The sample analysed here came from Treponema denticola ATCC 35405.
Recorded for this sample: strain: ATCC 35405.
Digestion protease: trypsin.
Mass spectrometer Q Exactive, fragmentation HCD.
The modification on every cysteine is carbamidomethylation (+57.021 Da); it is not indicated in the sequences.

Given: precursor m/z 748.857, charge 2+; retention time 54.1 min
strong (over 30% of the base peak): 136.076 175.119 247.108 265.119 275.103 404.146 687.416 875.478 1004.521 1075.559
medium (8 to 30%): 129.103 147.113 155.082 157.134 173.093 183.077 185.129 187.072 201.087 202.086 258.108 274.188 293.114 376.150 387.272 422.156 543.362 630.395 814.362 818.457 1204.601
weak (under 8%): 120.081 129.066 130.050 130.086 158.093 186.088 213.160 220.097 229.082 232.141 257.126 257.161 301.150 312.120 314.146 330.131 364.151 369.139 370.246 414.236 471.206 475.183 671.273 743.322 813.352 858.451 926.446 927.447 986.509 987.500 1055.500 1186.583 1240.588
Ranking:
- EYEAEGMGSGVIVR (confidence 0.99)
PTMs: none; Formula: C63H101N17O23S; Bond coverage: 11 of 13; From protein: Trypsin domain/PDZ domain protein (TDE_2300, Q73KB9); Protein positions: 112-125; Neutral mass: 1495.699 Da
Ion assignments: immonium Y 136.08; y1-NH3 158.09; internal EA-CO 173.09; y1 175.12; internal EA-H2O 183.08; internal EG 187.07; internal EA 201.09; internal VI 213.16; y2-NH3 257.16; internal AEG 258.11; a2 265.12; y2 274.19; b2-H2O 275.10; b2 293.11; internal GSGV 301.15; internal EAE-H2O 312.12; internal EAE 330.13; internal YEA 364.15; y3-NH3 370.25; y3 387.27; b3-H2O 404.15; b3 422.16; b4-H2O 475.18; y5 543.36; y6 630.40; y7 687.42; y8 818.46; y9-NH3 858.45; y9 875.48; y10-H2O 986.51; y10-NH3 987.50; y10 1004.52; y11 1075.56; y12-H2O 1186.58; y12 1204.60